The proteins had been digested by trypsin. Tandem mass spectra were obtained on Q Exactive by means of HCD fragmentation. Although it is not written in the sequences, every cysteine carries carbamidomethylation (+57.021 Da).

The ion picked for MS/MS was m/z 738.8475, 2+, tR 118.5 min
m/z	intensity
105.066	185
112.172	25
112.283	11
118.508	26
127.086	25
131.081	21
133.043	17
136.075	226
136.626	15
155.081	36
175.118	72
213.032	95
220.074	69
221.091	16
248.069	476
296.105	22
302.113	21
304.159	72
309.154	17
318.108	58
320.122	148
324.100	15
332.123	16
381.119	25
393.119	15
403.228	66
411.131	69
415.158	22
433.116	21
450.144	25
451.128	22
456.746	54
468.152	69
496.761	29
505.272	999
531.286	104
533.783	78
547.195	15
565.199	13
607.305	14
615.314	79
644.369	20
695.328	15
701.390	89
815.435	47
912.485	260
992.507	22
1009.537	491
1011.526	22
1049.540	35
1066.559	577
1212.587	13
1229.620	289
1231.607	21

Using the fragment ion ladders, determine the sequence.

The neutral mass of the precursor (m/z 738.8475, 2+) is 1475.680 Da.

Beginning at water plus a proton (19.018), read the y ions from the C-terminus:
y1 175.118: +156.100 = R
y2 304.159: +129.041 = E
y3 403.228: +99.069 = V
y4 531.286: +128.058 = Q
y5 644.369: +113.083 = L/I
y6 701.390: +57.021 = G
y7 815.435: +114.045 = N
y8 912.485: +97.050 = P
y9 1009.537: +97.052 = P
y10 1066.559: +57.022 = G
y11 1229.620: +163.061 = Y
The gap from the last y ion to the whole peptide (MH+) is 247.07, which corresponds to a gap that may be C(+57.02) + S (this step gives no order)

b series, reading in from the N-terminus, initial value a proton (1.007):
b2 248.069: +247.062 = a gap that may be C(+57.02) + S (this step gives no order)
b3 411.131: +163.062 = Y
b4 468.152: +57.021 = G
b5 565.199: +97.047 = P

The steps fix {247.062}YGPPNGLQVER, where a mass stands for residues that they leave open. L = Leu or Ile.

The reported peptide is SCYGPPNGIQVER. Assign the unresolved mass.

The gap of 247.062 is SC[+57.0215], calculated 247.063.
Whole peptide: calculated 1475.683 Da, measured 1475.680.

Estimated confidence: almost certain
Fragment annotation:
m/z 175.118: y1
m/z 304.159: y2
m/z 403.228: y3
m/z 531.286: y4
m/z 644.369: y5
m/z 701.390: y6
m/z 815.435: y7
m/z 912.485: y8
m/z 456.746: y8 2+
m/z 1009.537: y9
m/z 505.272: y9 2+
m/z 1066.559: y10
m/z 533.783: y10 2+
m/z 1229.620: y11
m/z 615.314: y11 2+
m/z 695.328: y12 2+
m/z 248.069: b2
m/z 411.131: b3
m/z 468.152: b4
m/z 565.199: b5
m/z 992.507: y9-NH3
m/z 496.761: y9-NH3 2+
m/z 1049.540: y10-NH3
m/z 1212.587: y11-NH3
m/z 393.119: b3-H2O
m/z 450.144: b4-H2O
m/z 547.195: b5-H2O
m/z 220.074: a2
m/z 127.086: int GP-CO
m/z 155.081: int GP
m/z 221.091: int YG
m/z 296.105: int CY-CO
m/z 309.154: int PPN
m/z 324.100: int CY
m/z 381.119: int CYG
m/z 133.043: C(cam) immonium
m/z 136.075: Y immonium